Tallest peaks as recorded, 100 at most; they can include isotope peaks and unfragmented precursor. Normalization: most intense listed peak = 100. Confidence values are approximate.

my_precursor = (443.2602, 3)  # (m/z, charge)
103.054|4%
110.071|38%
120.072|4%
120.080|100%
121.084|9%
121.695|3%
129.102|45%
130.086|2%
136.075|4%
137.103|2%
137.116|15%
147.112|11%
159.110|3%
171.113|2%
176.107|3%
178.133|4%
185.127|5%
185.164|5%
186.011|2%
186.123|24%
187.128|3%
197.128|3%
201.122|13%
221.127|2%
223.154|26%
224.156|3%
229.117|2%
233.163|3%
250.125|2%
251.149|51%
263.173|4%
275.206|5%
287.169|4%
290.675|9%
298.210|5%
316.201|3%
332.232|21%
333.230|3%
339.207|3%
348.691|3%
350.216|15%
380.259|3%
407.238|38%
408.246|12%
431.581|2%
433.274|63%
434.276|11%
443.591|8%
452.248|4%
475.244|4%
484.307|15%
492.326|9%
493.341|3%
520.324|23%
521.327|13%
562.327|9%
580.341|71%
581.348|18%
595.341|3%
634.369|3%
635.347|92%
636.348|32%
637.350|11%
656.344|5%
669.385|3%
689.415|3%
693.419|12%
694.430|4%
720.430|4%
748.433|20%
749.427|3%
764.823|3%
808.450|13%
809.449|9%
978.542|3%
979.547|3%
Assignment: HLVGIDIFTGKK
How sure: 99%
Modifications: none
Calculated monoisotopic mass: 1326.7660 Da
Observed mass: 1326.759 Da
Fragment matches:
immonium H 110.071
immonium F 120.080
immonium F M+1 121.084
y(1)-H2O 129.102
y(1)-NH3 130.086
y(1) 147.112
GI internal 171.113
GK internal 186.123
GK internal M+1 187.128
ID-CO internal 201.122
a(2) 223.154
a(2) M+1 224.156
ID internal 229.117
b(2) 251.149
y(2) 275.206
TGK internal 287.169
y(5)(2+) 290.675
b(3) 350.216
b(4) 407.238
y(4) 433.274
y(4) M+1 434.276
a(5) 492.326
b(5) 520.324
b(5) M+1 521.327
y(5)-H2O 562.327
y(5) 580.341
y(5) M+1 581.348
b(6) 635.347
b(6) M+1 636.348
b(6) M+2 637.350
y(6) 693.419
b(7) 748.433
y(7) 808.450
y(7) M+1 809.449
b(9)-H2O 978.542
b(9)-H2O M+1 979.547

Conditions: The origin of the sample is Homo sapiens. Conditions of this sample: extract: whole proteome; method: triplex SILAC (light/medium/heavy), basic reversed-phase fractionation, Q Exactive; silac mix: light lenalidomide 1 uM, medium lenalidomide 10 uM, heavy DMSO; fraction: 23. The spectra were recorded with HCD fragmentation.